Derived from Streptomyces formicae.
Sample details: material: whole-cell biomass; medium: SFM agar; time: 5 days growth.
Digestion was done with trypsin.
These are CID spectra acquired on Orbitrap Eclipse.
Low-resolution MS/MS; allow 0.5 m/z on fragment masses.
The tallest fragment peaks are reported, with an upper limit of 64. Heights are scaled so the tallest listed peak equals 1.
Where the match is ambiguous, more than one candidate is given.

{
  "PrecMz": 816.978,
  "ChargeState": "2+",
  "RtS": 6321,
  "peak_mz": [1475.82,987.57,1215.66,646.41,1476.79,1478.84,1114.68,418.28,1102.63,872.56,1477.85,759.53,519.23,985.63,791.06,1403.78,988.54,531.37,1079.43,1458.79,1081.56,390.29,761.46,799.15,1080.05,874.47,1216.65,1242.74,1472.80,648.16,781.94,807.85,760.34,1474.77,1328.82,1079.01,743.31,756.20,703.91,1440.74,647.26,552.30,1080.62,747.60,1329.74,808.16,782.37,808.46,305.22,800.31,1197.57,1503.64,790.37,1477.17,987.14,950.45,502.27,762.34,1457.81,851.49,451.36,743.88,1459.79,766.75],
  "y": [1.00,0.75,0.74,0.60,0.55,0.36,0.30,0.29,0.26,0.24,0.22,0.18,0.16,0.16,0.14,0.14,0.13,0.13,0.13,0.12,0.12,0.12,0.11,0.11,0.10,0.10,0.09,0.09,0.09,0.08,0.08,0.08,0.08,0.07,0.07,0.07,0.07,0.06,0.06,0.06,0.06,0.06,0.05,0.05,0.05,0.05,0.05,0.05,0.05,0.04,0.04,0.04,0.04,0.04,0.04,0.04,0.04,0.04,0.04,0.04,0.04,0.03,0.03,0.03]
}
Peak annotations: {"390.29": "a_1", "418.28": "b_1", "502.27": "y_4-NH3", "519.23": "y_4", "531.37": "b_2", "646.41": "b_3", "647.26": "b_3 isotope", "648.16": "y_5", "743.31": "y_6-H2O", "759.53": "b_4", "760.34": "b_4 isotope", "761.46": "y_6", "762.34": "y_6 isotope", "808.16": "prec-H2O++", "872.56": "b_5", "874.47": "y_7", "985.63": "b_6", "987.57": "y_8", "988.54": "y_8 isotope", "1102.63": "y_9", "1114.68": "b_7", "1197.57": "y_10-H2O", "1215.66": "y_10", "1216.65": "y_10 isotope", "1242.74": "b_8", "1329.74": "b_9", "1440.74": "b_10-H2O", "1458.79": "b_10", "1459.79": "b_10 isotope"}
Peptide: (tmtpro)-ILDLLLEQSER
Estimated probability: 0.99
Modifications: a TMTpro tag on the N-terminus
Elemental formula: C66[13C]7H126N16[15N]2O23
Share of listed intensity explained: 55%
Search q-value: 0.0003
Organism: Streptomyces formicae